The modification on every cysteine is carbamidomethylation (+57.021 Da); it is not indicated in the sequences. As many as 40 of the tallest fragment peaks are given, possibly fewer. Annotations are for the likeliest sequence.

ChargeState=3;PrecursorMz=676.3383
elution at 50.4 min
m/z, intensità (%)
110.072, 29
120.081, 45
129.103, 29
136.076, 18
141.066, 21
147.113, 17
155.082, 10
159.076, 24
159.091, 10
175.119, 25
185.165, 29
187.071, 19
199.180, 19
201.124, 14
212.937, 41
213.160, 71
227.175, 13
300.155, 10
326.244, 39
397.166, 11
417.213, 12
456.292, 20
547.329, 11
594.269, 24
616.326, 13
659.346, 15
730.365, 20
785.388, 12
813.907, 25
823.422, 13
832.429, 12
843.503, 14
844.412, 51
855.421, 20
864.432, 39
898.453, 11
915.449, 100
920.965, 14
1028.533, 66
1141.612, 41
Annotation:
147.113,y1 +K
785.388,y15²⁺
813.907,y16²⁺ +G
864.432,y17²⁺ +T
920.965,y18²⁺ +L
187.071,b2 +AD
300.155,b3 +L
129.103,y1-H2O
832.429,y17-CH4SO²⁺
855.421,y17-H2O²⁺
159.076,a2
110.072,imm. H
120.081,imm. F
Interpretation: ADLTGM(ox)TGHGGLFLS(fo)AVAHK
Reliability: 0.25
Other contenders: ADLTGM(ox)T(fo)GHGGLFLSAVAHK 0.10
Measured neutral mass: 2025.993 Da

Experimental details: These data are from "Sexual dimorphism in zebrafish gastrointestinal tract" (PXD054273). The sample was sourced from Danio rerio. Protease: trypsin. Acquired on Q Exactive HF with HCD.